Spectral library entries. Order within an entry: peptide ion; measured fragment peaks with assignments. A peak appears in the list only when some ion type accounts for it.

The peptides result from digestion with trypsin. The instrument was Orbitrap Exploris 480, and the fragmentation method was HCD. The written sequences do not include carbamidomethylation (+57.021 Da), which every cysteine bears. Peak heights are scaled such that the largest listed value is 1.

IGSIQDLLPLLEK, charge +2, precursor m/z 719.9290
    101.071  0.075 imm. Q
    129.102  0.120 y1-H2O
    143.118  0.074 a2
    147.113  0.152 y1
    171.113  0.251 b2
    173.128  0.217 internal-SI-CO
    201.123  0.292 internal-SI
    229.118  0.153 internal-DL
    240.134  0.257 b3-H2O
    242.150  0.093 internal-IQ
    258.145  0.497 b3
    276.156  0.105 y2
    353.218  0.124 b4-H2O
    357.178  0.094 internal-IQD
    389.239  0.110 y3
    453.273  0.091 internal-PLLE
    470.261  0.085 internal-IQDL
    525.812  0.132 y9-H2O++
    599.377  1.000 y5
    614.317  0.085 b6
    712.459  0.254 y6
    825.545  0.219 y7
    940.571  0.545 y8
    1050.620  0.077 b10
    1051.606  0.232 y9-NH3
    1068.630  0.517 y9
    1325.767  0.185 y12
Match confidence: almost certain

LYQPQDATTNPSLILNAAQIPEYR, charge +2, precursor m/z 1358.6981
    101.071  0.116 imm. Q
    175.119  0.075 y1
    226.118  0.068 internal-QP
    249.159  0.061 a2
    277.155  0.060 b2
    338.182  0.119 y2
    341.145  0.124 internal-PQD
    405.213  0.096 b3
    412.182  0.101 internal-PQDA
    513.230  0.058 internal-PQDAT
    564.278  1.000 y4
    677.361  0.185 y5
    728.321  0.149 b6-NH3
    805.420  0.124 y6
    816.389  0.065 b7
    876.457  0.146 y7
    917.435  0.037 b8
    947.494  0.113 y8
    1061.537  0.181 y9
    1114.514  0.035 b10-H2O
    1115.505  0.037 b10-NH3
    1132.525  0.067 b10
    1148.087  0.062 y21-NH3++
    1156.597  0.253 y21++
    1174.621  0.265 y10
    1211.622  0.076 y22-H2O++
    1287.705  0.181 y11
    1400.790  0.047 y12
    1487.823  0.039 y13
    1584.874  0.439 y14
    1698.918  0.088 y15
    1799.964  0.054 y16
    1901.016  0.033 y17
Match confidence: almost certain